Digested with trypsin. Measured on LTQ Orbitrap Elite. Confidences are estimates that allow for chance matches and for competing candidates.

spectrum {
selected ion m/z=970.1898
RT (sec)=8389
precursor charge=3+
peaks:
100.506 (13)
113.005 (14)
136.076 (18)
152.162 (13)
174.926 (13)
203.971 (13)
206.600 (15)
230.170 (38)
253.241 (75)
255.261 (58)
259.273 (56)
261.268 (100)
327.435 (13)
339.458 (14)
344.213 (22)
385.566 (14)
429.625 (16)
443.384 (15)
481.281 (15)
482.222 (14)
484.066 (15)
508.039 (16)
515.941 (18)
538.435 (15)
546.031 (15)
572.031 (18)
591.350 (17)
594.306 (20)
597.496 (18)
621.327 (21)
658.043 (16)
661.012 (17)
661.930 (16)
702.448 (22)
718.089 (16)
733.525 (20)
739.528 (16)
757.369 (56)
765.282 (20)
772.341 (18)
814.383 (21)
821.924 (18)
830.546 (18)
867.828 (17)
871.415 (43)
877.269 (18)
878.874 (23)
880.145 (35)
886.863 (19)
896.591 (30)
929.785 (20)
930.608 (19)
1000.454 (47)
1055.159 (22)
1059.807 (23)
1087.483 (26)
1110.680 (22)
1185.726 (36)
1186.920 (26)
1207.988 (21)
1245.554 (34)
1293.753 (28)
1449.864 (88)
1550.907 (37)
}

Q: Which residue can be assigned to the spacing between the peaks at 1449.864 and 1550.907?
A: Gap of 101.043 observed, consistent with residue mass 101.048 for threonine (T).

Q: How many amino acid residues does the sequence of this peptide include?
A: 20 residues in total.

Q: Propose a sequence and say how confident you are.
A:
  [TMT6plex]-NSYYGGESASITPLEDVYK[TMT6plex]K[TMT6plex]	99%

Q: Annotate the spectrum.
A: 1449.864 (y8), 757.369 (b4), 1000.454 (b7), 871.415 (b6), 230.170 (intact tag), 1550.907 (y9), 1245.554 (b10), 896.591 (y3), 1087.483 (b8), 344.213 (b1), 1110.680 (y5), 814.383 (b5), 733.525 (y2), 594.306 (b3), 136.076 (immonium Y)

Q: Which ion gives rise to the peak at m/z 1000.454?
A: m/z 1000.454 is due to b7, that is, the first 7 residues (NSYYGGE), charge 1+.

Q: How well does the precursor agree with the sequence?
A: We calculate m/z 970.1898, so the error is 0.0 ppm.

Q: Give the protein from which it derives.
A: Rab GDP dissociation inhibitor (MGAL_10B006587, A0A8B6BG90), residues 36 to 55.